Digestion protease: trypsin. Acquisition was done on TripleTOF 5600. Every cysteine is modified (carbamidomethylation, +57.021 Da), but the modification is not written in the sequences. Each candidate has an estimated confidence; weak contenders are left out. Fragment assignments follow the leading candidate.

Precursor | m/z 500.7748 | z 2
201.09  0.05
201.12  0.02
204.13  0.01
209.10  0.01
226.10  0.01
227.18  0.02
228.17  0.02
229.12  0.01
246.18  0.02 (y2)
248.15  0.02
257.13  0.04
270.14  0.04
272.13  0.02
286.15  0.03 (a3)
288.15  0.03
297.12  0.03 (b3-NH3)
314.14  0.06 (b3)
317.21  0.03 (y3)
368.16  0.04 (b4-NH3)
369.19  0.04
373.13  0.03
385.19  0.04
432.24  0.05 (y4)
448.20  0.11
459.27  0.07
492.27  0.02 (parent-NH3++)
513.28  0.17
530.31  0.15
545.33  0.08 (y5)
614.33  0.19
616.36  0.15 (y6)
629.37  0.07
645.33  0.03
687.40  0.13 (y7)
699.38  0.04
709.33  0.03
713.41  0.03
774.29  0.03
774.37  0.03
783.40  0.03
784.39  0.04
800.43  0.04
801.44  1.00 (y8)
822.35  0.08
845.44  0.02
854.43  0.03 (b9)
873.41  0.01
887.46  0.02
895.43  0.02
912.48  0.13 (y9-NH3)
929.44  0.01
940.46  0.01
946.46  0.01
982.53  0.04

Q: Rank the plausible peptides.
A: AQNAAIDAVK (near certain, 99%)

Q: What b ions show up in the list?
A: b3 and b9.